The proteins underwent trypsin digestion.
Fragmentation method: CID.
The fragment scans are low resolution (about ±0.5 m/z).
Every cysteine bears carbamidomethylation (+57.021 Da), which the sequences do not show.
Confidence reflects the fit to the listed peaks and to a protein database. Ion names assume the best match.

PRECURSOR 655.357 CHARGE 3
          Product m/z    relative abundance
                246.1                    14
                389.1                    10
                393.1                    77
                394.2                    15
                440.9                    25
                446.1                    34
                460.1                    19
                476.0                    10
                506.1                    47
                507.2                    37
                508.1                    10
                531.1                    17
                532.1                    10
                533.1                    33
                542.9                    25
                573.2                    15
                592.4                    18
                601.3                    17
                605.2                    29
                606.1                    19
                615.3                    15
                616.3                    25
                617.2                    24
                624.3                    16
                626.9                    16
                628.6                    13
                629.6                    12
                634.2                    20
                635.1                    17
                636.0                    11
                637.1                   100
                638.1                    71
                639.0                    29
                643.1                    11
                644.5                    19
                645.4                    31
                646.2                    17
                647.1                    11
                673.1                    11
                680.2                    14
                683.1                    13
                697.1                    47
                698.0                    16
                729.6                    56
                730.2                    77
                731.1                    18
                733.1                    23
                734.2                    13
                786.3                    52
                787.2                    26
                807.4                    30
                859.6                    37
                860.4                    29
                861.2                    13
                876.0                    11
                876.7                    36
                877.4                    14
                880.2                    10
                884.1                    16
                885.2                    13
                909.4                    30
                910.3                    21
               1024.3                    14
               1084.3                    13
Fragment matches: y2 at 246.1; y3 at 393.1; y4 at 506.1; y5 at 605.2; y7 at 880.2; y8^2 at 476.0; y15^2 at 876.7; b10 at 1084.3; b10^2 at 542.9; b11^2 at 616.3; b13^2 at 730.2; b14^2 at 786.3; b15^2 at 859.6; b16^2 at 909.4; b6-NH3 at 683.1; b12^2 or y12-H2O^2 at 680.2; y3 M+1 at 394.2
Suggested sequence: VLMENLAIEAFQVLM[Oxidation]VK
ID confidence: 0.99
Alternatives: none found
PTMs: oxidation on M15
Molecular formula: C89H150N20O25S2
Calculated monoisotopic mass: 1963.0522 Da
Matched intensity: 33%
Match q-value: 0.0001
Residues the ladder does not order: V1-L2, M3-E9